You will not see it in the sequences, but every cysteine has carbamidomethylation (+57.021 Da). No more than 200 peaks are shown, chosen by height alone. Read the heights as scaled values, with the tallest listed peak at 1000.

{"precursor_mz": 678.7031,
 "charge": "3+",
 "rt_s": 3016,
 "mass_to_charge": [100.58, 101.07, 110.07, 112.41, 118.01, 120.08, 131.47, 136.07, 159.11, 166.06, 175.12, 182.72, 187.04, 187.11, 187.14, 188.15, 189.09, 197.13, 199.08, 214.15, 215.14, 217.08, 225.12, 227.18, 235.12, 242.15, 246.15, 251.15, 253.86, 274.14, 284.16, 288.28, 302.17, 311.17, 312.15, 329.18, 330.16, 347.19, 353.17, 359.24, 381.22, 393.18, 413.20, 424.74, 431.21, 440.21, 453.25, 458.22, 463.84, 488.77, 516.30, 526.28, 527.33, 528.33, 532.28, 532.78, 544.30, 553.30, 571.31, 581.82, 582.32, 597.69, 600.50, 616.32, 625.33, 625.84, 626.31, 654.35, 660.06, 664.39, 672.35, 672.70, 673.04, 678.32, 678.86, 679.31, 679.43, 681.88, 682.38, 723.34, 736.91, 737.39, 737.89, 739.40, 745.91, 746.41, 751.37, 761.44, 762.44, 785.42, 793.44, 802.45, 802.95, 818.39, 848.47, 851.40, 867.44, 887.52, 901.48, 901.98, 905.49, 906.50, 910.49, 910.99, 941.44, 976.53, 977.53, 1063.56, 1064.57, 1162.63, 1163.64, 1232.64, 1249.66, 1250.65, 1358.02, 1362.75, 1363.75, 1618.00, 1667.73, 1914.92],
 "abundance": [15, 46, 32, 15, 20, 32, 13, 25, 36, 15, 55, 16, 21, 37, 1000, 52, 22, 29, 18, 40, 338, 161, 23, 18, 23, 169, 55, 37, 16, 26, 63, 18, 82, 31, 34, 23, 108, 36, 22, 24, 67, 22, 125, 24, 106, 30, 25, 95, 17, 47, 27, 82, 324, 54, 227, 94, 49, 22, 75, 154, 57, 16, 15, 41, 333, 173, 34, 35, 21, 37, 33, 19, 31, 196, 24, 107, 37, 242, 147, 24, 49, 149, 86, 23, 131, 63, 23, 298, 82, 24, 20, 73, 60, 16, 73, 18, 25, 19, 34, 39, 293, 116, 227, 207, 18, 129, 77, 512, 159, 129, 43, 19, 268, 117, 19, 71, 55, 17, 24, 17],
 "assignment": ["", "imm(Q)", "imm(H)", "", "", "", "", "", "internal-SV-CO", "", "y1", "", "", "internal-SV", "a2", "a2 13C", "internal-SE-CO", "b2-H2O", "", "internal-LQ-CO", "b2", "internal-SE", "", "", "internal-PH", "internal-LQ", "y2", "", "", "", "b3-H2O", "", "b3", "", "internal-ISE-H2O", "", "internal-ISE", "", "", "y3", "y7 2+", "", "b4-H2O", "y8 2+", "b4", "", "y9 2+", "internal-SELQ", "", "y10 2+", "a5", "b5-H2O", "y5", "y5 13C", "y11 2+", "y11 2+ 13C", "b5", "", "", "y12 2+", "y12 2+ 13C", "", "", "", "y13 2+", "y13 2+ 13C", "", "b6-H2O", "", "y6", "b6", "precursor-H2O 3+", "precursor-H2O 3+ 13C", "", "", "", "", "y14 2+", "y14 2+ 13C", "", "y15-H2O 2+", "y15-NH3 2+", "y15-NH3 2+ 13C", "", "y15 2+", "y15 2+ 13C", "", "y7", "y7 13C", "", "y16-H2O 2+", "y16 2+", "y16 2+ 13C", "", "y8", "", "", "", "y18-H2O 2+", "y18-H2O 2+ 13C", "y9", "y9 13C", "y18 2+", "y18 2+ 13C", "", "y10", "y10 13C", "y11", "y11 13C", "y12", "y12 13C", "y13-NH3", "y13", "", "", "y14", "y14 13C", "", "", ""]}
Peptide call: TISELQLSVSAGSPHPAIAR
ID confidence: 0.99
PTMs: none; Molecular formula: C88H148N26O29; Theoretical neutral mass: 2033.0906 Da; Share of listed intensity explained: 85%; Order taken from the database: T1-I2, P16-A17

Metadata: The sample was obtained from Homo sapiens. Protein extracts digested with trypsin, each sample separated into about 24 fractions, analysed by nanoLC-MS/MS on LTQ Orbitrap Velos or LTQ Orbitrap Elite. Ion dissociation was performed by HCD.